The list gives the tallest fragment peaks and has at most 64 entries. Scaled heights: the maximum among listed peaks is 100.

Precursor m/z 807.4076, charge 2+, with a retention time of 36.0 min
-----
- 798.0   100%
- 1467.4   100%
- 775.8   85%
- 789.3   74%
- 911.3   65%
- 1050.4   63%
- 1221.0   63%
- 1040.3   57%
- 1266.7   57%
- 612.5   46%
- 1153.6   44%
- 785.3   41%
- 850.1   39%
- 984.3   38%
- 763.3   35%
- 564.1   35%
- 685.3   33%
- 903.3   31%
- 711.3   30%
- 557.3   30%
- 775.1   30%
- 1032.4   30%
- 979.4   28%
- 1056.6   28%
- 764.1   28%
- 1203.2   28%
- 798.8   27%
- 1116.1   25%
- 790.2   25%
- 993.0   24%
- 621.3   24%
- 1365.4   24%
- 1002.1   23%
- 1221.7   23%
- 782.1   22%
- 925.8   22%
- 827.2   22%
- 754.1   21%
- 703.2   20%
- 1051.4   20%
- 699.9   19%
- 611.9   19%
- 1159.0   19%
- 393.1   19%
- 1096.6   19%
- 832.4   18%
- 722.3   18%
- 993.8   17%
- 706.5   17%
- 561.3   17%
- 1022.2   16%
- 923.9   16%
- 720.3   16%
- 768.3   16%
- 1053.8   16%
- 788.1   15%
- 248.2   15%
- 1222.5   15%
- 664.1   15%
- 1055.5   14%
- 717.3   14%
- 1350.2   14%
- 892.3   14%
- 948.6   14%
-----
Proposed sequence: M(ox)TVLLEEAVNSYTK, probability 99%
Calculated mass: 1612.8018 Da
Error: -0.7 ppm
Matched intensity: 34%
Bonds covered: 9 of 13
Protein match: Tetratricopeptide TPR_2 repeat protein (Amuc_0544, B2UP12)
Organism: Akkermansia muciniphila
Neutral mass: 1612.801 Da
Order not shown by the fragments: M1-T2, V9-Y12
Peak labels:
-----
- 798.0   100% [precursor-H2O++]
- 1467.4   100% [b(13)]
- 775.8   85% [?]
- 789.3   74% [?]
- 911.3   65% [y(8)]
- 1050.4   63% [?]
- 1221.0   63% [?]
- 1040.3   57% [y(9)]
- 1266.7   57% [y(11)]
- 612.5   46% [?]
- 1153.6   44% [y(10)]
- 785.3   41% [?]
- 850.1   39% [?]
- 984.3   38% [b(9)-H2O]
- 763.3   35% [?]
- 564.1   35% [?]
- 685.3   33% [b(6)-H2O]
- 903.3   31% [b(8)]
- 711.3   30% [y(6)]
- 557.3   30% [?]
- 775.1   30% [?]
- 1032.4   30% [?]
- 979.4   28% [?]
- 1056.6   28% [?]
- 764.1   28% [?]
- 1203.2   28% [?]
- 798.8   27% [?]
- 1116.1   25% [?]
- 790.2   25% [?]
- 993.0   24% [?]
- 621.3   24% [?]
- 1365.4   24% [y(12)]
- 1002.1   23% [?]
- 1221.7   23% [?]
- 782.1   22% [y(7)]
- 925.8   22% [?]
- 827.2   22% [?]
- 754.1   21% [?]
- 703.2   20% [b(6)]
- 1051.4   20% [?]
- 699.9   19% [?]
- 611.9   19% [?]
- 1159.0   19% [?]
- 393.1   19% [y(3)-H2O]
- 1096.6   19% [?]
- 832.4   18% [b(7)]
- 722.3   18% [?]
- 993.8   17% [?]
- 706.5   17% [?]
- 561.3   17% [?]
- 1022.2   16% [?]
- 923.9   16% [?]
- 720.3   16% [?]
- 768.3   16% [?]
- 1053.8   16% [?]
- 788.1   15% [?]
- 248.2   15% [y(2)]
- 1222.5   15% [?]
- 664.1   15% [?]
- 1055.5   14% [?]
- 717.3   14% [?]
- 1350.2   14% [?]
- 892.3   14% [?]
- 948.6   14% [?]
-----

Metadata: Species of origin: Akkermansia muciniphila ATCC BAA-835. Recorded for this sample: strain: Muc T (ATCC BAA-835); material: cells; genotype: wild type; medium: basal medium with 0.5% purified mucin; time: 15 h. Digestion: trypsin. These are CID spectra acquired on LTQ Orbitrap. Fragment tolerance: 0.5 m/z.